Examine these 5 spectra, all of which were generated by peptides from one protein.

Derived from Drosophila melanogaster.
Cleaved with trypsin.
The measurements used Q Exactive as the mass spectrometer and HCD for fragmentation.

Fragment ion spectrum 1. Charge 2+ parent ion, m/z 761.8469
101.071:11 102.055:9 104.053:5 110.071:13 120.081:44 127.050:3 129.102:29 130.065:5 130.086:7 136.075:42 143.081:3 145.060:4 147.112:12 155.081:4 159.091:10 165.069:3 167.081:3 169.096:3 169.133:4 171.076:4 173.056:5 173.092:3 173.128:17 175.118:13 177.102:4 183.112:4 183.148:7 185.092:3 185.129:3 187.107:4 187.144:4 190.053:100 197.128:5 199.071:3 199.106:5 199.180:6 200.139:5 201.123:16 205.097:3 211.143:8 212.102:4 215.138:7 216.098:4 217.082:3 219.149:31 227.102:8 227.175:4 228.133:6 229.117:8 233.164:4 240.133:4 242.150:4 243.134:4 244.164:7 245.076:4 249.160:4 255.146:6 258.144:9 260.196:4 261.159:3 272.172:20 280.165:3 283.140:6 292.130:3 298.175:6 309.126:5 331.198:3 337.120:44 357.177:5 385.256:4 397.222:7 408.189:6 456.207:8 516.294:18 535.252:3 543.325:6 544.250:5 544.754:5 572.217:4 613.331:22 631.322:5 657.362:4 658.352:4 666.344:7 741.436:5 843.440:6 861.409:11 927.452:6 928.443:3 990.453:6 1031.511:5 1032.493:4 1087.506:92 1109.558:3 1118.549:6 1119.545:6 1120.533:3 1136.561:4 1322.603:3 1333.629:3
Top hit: (+42.01)-M(+15.99)FVPETEDMLPR
Probability: 0.99
Other contenders: n/a
What each peak is: imm(E) 102.055, imm(M) 104.053, imm(F) 120.081, internal VP-CO 169.133, y1 175.118, internal LP-CO 183.148, b1 190.053, internal VP 197.128, internal PE-CO 199.106, internal LP 211.143, internal ED-CO 217.082, internal PE 227.102, internal ED 245.076, y2-NH3 255.146, y2 272.172, a2 309.126, b2 337.120, y3 385.256, y4 516.294, y9-H2O²⁺ 535.252, internal PETED 572.217, y5 631.322, y7 861.409, y8 990.453, y9 1087.506

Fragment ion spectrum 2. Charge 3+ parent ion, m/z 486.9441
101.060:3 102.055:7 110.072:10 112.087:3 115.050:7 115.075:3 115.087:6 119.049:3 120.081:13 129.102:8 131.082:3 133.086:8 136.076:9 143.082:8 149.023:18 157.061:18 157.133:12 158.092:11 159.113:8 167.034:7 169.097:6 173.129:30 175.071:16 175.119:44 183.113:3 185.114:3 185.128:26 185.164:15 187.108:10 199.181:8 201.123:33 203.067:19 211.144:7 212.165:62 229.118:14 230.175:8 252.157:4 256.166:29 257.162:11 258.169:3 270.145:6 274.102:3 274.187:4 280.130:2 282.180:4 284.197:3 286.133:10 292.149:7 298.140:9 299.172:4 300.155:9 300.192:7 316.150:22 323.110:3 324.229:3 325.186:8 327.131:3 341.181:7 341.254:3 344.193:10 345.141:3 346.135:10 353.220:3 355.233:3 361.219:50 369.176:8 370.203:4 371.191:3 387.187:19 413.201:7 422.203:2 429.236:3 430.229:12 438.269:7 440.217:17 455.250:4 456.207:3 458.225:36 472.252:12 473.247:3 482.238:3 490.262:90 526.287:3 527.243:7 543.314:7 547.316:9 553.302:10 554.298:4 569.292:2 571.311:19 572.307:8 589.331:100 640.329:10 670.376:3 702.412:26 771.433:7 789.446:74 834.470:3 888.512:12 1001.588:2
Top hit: SDLAALVSLVESVR
Probability: 0.99
Other contenders: n/a
What each peak is: imm(E) 102.055, imm(R-NH3) 112.087, internal AA-CO 115.087, internal AA 143.082, internal LA-CO 157.133, y1-NH3 158.092, internal VS-CO 159.113, internal VS-H2O 169.097, internal SL-CO 173.129, a2 175.071, y1 175.119, internal SL-H2O 183.113, internal LA 185.128, internal VS 187.108, internal SL 201.123, b2 203.067, internal DL 229.118, internal LAA 256.166, y2-NH3 257.162, y2 274.187, internal LVS-H2O 282.180, internal ALV 284.197, b3-H2O 298.140, internal DLA 300.155, internal LVS 300.192, b3 316.150, y3-NH3 344.193, internal AALV 355.233, y3 361.219, b4-H2O 369.176, internal DLAA 371.191, b4 387.187, internal SLVE 429.236, a5 430.229, b5-H2O 440.217, b5 458.225, y4-H2O 472.252, y4 490.262, a6 543.314, b6-H2O 553.302, b6 571.311, y5-NH3 572.307, y5 589.331, b7 670.376, y6 702.412, y7-H2O 771.433, y7 789.446, y8 888.512

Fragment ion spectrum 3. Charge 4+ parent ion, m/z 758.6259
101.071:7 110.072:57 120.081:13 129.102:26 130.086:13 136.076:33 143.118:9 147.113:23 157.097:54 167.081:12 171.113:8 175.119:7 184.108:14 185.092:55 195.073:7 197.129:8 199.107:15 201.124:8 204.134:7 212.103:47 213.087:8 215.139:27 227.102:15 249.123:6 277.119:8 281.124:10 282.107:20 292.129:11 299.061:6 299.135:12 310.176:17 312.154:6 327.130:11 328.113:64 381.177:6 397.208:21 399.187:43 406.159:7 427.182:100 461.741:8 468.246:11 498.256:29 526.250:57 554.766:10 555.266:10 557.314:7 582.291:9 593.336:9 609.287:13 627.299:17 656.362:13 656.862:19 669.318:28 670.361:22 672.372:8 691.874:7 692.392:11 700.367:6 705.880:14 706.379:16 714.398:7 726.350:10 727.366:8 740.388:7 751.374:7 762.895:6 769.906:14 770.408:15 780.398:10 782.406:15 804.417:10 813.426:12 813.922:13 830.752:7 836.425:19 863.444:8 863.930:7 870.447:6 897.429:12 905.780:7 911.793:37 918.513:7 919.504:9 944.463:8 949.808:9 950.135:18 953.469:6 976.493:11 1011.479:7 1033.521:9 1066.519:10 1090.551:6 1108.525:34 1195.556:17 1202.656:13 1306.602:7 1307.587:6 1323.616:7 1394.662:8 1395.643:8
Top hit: SPNPEPLRPIDNIGHAQSPNDISNASYK
Probability: 0.99
Other contenders: n/a
What each peak is: imm(Q) 101.071, imm(H) 110.072, y1-H2O 129.102, y1-NH3 130.086, imm(Y) 136.076, y1 147.113, a2 157.097, b2-H2O 167.081, b2 185.092, y3²⁺ 199.107, b3-H2O 281.124, b3-NH3 282.107, b3 299.135, y2 310.176, internal PND 327.130, y3 397.208, y4 468.246, y10²⁺ 554.766, y10²⁺+i 555.266, y5 582.291, internal PEPLR 593.336, y6 669.318, y7 782.406, y23³⁺ 836.425, y8 897.429, y25³⁺ 911.793, y26³⁺ 949.808, y26³⁺+i 950.135, y9 1011.479, y10 1108.525, y11 1195.556, y12 1323.616, y13 1394.662

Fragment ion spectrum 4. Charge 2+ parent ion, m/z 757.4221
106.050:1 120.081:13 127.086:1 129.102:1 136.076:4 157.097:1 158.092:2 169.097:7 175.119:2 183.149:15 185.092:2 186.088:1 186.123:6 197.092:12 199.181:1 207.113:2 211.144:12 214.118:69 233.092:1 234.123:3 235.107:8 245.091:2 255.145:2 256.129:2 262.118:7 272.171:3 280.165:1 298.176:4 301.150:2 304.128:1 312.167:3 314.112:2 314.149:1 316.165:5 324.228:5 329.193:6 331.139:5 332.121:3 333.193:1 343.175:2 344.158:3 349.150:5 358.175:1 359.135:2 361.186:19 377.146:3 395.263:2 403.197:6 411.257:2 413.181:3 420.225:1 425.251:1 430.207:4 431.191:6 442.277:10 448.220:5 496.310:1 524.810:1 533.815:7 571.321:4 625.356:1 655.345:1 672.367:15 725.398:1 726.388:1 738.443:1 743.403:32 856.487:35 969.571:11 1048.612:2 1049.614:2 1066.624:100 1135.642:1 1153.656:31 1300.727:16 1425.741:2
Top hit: VNFSPILATELGPR
Probability: 0.99
Other contenders: n/a
What each peak is: imm(F) 120.081, internal SP-CO 157.097, y1-NH3 158.092, y1 175.119, internal PI-CO 183.149, internal SP 185.092, a2 186.123, b2-NH3 197.092, internal FS-CO 207.113, internal PI 211.144, b2 214.118, internal NF-CO 234.123, internal FS 235.107, y2-NH3 255.145, internal NF 262.118, y2 272.171, internal SPI-H2O 280.165, internal SPI 298.176, y3-NH3 312.167, internal PIL 324.228, y3 329.193, internal NFS-H2O 331.139, a3 333.193, b3-H2O 343.175, b3-NH3 344.158, internal NFS 349.150, b3 361.186, internal PILA 395.263, internal SPIL 411.257, a4 420.225, y4-NH3 425.251, b4-H2O 430.207, b4-NH3 431.191, y4 442.277, b4 448.220, internal PILAT 496.310, y10-H2O²⁺ 524.810, y10²⁺ 533.815, y5 571.321, internal PILATE 625.356, y6-NH3 655.345, y6 672.367, y7-H2O 725.398, y7 743.403, y8 856.487, y9 969.571, y10-H2O 1048.612, y10-H2O+i 1049.614, y10 1066.624, y11-H2O 1135.642, y11 1153.656, y12 1300.727

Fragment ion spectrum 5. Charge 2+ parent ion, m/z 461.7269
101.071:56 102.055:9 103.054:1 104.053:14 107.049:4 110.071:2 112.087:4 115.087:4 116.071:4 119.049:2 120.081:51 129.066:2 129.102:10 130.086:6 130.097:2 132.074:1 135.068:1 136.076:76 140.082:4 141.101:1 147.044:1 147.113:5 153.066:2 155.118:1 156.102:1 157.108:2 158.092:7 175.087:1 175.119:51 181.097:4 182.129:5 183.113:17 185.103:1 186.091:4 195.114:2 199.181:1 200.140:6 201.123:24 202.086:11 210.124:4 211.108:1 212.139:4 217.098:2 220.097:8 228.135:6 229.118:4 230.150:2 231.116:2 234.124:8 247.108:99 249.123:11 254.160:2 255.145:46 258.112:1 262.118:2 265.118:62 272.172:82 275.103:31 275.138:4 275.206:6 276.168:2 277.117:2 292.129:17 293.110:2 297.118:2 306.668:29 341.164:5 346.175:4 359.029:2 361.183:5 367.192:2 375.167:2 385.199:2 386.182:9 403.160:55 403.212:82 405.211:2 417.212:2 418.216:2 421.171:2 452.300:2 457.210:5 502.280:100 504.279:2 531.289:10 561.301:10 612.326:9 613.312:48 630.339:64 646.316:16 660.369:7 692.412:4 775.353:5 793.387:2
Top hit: EYQVMPR
Probability: 0.99
Other contenders: n/a
What each peak is: imm(Q) 101.071, a1 102.055, imm(M) 104.053, imm(R-NH3) 112.087, imm(Y) 136.076, y1-H2O 157.108, y1-NH3 158.092, y1 175.119, internal QV-CO 200.140, internal QV 228.135, internal VM 231.116, y2-H2O 254.160, y2-NH3 255.145, a2 265.118, y2 272.172, b2-H2O 275.103, internal YQ 292.129, b2 293.110, y3-H2O 385.199, y3-NH3 386.182, b3-H2O 403.160, y3 403.212, b3 421.171, y4 502.280, y5-NH3 613.312, y5 630.339

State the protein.
Anastral spindle 2, isoform A (ana2, Q9XZ31).

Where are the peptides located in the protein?
MFVPETEDMLPR (1-12), VNFSPILATELGPR (81-94), EYQVMPR (107-113), SDLAALVSLVESVR (195-208), SPNPEPLRPIDNIGHAQSPNDISNASYK (348-375).

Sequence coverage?
18% of the protein: 75 of 420 residues.